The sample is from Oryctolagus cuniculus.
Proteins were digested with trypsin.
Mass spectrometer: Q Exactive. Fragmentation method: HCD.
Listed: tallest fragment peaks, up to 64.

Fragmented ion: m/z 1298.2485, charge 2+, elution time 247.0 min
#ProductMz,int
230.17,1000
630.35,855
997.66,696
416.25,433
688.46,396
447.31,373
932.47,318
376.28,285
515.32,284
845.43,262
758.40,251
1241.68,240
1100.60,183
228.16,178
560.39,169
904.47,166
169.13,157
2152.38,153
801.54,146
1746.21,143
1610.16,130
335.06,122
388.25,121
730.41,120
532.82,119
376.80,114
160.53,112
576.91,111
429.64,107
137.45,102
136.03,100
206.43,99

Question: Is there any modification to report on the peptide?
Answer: Yes, record a TMT 6/10/11-plex tag on the N-terminus and a TMT 6/10/11-plex tag on K20.

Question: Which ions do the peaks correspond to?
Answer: 230.17 = tag ion, 630.35 = b3, 997.66 = y8, 416.25 = b1, 688.46 = y5, 447.31 = y2, 932.47 = b6, 376.28 = y1, 515.32 = b2, 845.43 = b5, 758.40 = b4, 1241.68 = b9, 560.39 = y3, 904.47 = a6, 801.54 = y6, 388.25 = a1, 730.41 = a4

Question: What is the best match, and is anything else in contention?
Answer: [+229.1629]-WVDQSSPVLLEDPVIGALAK[+229.1629] (99%)

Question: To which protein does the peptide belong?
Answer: 3alpha/17beta/20alpha-hydroxysteroid dehydrogenase (AKR1C32, T2HVY9), residues 227 to 246; it is shared, with other genes numbering 2.

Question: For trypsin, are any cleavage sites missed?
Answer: Missed sites: 0.

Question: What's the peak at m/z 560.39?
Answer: The signal at m/z 560.39 corresponds to y3, namely the last 3 residues (LAK), charge 1+.